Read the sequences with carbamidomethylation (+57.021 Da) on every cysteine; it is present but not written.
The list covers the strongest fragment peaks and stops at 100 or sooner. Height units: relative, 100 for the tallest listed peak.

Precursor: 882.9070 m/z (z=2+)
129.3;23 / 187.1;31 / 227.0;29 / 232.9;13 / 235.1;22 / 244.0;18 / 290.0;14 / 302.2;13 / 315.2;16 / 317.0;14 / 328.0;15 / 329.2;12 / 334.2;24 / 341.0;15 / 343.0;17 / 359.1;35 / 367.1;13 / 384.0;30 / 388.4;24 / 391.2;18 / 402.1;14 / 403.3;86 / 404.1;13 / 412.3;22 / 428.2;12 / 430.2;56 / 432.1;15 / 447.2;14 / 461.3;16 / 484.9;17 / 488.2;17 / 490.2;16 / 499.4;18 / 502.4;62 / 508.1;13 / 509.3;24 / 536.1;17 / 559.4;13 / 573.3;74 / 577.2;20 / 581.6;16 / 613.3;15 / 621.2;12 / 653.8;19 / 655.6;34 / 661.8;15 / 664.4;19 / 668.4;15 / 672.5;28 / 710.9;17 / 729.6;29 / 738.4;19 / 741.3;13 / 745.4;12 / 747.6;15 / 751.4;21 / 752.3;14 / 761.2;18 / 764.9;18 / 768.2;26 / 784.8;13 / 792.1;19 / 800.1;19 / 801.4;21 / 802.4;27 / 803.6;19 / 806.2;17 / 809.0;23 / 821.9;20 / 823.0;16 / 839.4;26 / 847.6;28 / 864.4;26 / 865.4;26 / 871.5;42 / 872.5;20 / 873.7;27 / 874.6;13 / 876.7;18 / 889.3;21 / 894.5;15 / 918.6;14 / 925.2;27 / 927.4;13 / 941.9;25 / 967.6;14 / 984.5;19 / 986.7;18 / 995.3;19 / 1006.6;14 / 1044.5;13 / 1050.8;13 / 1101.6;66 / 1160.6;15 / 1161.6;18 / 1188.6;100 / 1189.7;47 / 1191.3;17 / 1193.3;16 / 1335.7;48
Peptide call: GADDAFSDNAEVAVLDR
ID confidence: 99%
Chemical formula: C73H113N21O30
Calculated monoisotopic mass: 1763.7962 Da
Error: +1.8 ppm
Cleavages seen: 13 of 16
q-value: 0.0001
Fragment matches: 244.0 (b3), 290.0 (y2), 359.1 (b4), 402.1 (a5), 403.3 (y3), 412.3 (b5-H2O), 430.2 (b5), 502.4 (y4), 573.3 (y5), 577.2 (b6), 664.4 (b7), 668.4 (y12^2), 672.5 (y6), 801.4 (y7), 872.5 (y8), 986.7 (y9), 1101.6 (y10), 1188.6 (y11), 1189.7 (y11 iso1), 1335.7 (y12)

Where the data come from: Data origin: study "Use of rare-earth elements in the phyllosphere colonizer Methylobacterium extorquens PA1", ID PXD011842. The sample comes from Methylorubrum extorquens PA1. Recorded for this sample: strain: PA1; material: bacterial cells; setting: in planta (Arabidopsis thaliana phyllosphere). Digestion: trypsin. The instrument in this experiment was Orbitrap Fusion; ions were fragmented by HCD. MS2 resolution: low (0.5 m/z tolerance).